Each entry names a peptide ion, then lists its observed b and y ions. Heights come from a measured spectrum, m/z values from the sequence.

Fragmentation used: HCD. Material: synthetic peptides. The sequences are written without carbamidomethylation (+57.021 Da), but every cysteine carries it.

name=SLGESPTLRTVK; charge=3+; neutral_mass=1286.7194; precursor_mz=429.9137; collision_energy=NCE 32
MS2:
147.113(53%) [y1]
201.123(46%) [b2]
246.181(3%) [y2]
258.145(6%) [b3]
347.229(3%) [y3]
359.235(5%) [y6++]
407.761(100%) [y7++]
451.277(83%) [y8++]
503.330(11%) [y4]
515.798(4%) [y9++]
544.309(50%) [y10++]
616.414(18%) [y5]
717.462(35%) [y6]
814.515(78%) [y7]
901.547(33%) [y8]
941.505(8%) [b9]
$$$$

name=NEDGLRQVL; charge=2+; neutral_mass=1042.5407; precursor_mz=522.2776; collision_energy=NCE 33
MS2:
132.102(16%) [y1]
231.170(6%) [y2]
244.093(27%) [b2]
359.120(5%) [b3]
407.196(7%) [b7++]
416.141(3%) [b4]
515.330(17%) [y4]
628.414(7%) [y5]
685.326(8%) [b6]
685.436(64%) [y6]
800.462(100%) [y7]
813.385(22%) [b7]
912.453(8%) [b8]
929.505(8%) [y8]
$$$$

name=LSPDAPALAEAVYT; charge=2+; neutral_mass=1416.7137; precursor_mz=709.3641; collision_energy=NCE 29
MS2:
120.066(14%) [y1]
201.123(17%) [b2]
283.129(100%) [y2]
382.197(2%) [y3]
484.240(16%) [b5]
766.398(7%) [y7]
837.435(11%) [y8]
934.488(6%) [y9]
965.494(13%) [b10]
1036.531(29%) [b11]
1135.599(19%) [b12]
$$$$

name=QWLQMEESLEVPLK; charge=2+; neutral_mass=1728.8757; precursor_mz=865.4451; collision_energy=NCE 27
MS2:
147.113(13%) [y1]
260.197(4%) [y2]
315.145(30%) [b2]
357.250(100%) [y3]
428.229(26%) [b3]
456.318(26%) [y4]
585.361(4%) [y5]
698.445(4%) [y6]
785.477(19%) [y7]
914.519(15%) [y8]
1043.562(42%) [y9]
1174.602(55%) [y10]
1274.572(5%) [b10]
1302.661(26%) [y11]
1415.745(38%) [y12]
$$$$

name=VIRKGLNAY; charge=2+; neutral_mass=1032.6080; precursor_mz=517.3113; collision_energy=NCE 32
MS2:
182.081(100%) [y1]
213.160(13%) [b2]
253.118(37%) [y2]
334.234(8%) [b6++]
367.161(3%) [y3]
369.261(19%) [b3]
391.256(22%) [b7++]
426.774(60%) [b8++]
467.777(11%) [y8++]
497.356(11%) [b4]
554.377(9%) [b5]
667.461(50%) [b6]
781.504(43%) [b7]
821.463(27%) [y7]
852.541(21%) [b8]
934.547(11%) [y8]
$$$$

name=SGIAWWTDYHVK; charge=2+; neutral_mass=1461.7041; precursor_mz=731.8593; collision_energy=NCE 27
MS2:
145.061(1%) [b2]
147.113(7%) [y1]
246.181(7%) [y2]
258.145(56%) [b3]
329.182(41%) [b4]
383.240(11%) [y3]
474.732(3%) [y7++]
515.261(18%) [b5]
546.303(16%) [y4]
567.772(10%) [y8++]
603.291(18%) [y9++]
659.833(4%) [y10++]
661.330(13%) [y5]
688.343(1%) [y11++]
701.341(5%) [b6]
762.378(47%) [y6]
948.457(100%) [y7]
1134.537(56%) [y8]
1205.574(29%) [y9]
1217.537(3%) [b10]
1316.606(3%) [b11]
$$$$

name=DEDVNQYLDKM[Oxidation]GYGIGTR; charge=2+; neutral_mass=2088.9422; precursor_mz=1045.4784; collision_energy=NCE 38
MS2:
175.119(14%) [y1]
245.077(36%) [b2]
276.167(3%) [y2]
333.188(18%) [y3]
360.104(100%) [b3]
446.272(4%) [y4]
459.172(17%) [b4]
503.294(21%) [y5]
573.215(7%) [b5]
666.357(9%) [y6]
695.345(1%) [y12++]
701.274(11%) [b6]
723.378(34%) [y7]
816.396(3%) [y14++]
864.337(3%) [b7]
870.414(10%) [y8]
998.509(11%) [y9]
1113.536(10%) [y10]
1226.620(7%) [y11]
1389.683(4%) [y12]
1631.785(1%) [y14]
$$$$

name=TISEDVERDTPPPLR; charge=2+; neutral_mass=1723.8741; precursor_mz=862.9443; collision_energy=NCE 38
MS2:
175.119(100%) [y1]
215.139(19%) [b2]
288.203(3%) [y2]
302.171(7%) [b3]
385.256(7%) [y3]
476.272(17%) [y8++]
482.309(12%) [y4]
546.241(3%) [b5]
573.767(3%) [b10++]
579.361(44%) [y5]
590.328(39%) [y10++]
647.841(12%) [y11++]
680.409(45%) [y6]
755.878(3%) [y13++]
795.436(10%) [y7]
812.420(2%) [y14++]
930.453(3%) [b8]
1045.480(29%) [b9]
1146.527(15%) [b10]
1550.770(4%) [b14]
$$$$

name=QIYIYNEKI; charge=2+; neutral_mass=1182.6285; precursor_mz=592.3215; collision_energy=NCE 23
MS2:
132.102(7%) [y1]
242.150(30%) [b2]
260.197(9%) [y2]
389.239(6%) [y3]
390.219(4%) [y6++]
405.213(10%) [b3]
471.750(17%) [y7++]
503.282(25%) [y4]
526.774(8%) [b8++]
666.346(100%) [y5]
779.430(35%) [y6]
924.446(5%) [b7]
942.493(93%) [y7]
1055.577(4%) [y8]
$$$$

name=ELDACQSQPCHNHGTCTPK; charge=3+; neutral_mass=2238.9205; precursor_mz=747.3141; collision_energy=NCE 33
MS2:
147.113(4%) [y1]
243.134(6%) [b2]
244.166(37%) [y2]
345.213(6%) [y3]
358.161(10%) [b3]
526.241(5%) [y9++]
606.256(6%) [y10++]
654.782(100%) [y11++]
663.313(15%) [y6]
762.328(35%) [y13++]
800.372(15%) [y7]
826.357(13%) [y14++]
906.372(30%) [y15++]
914.415(7%) [y8]
941.891(23%) [y16++]
999.404(31%) [y17++]
1308.557(28%) [y11]
$$$$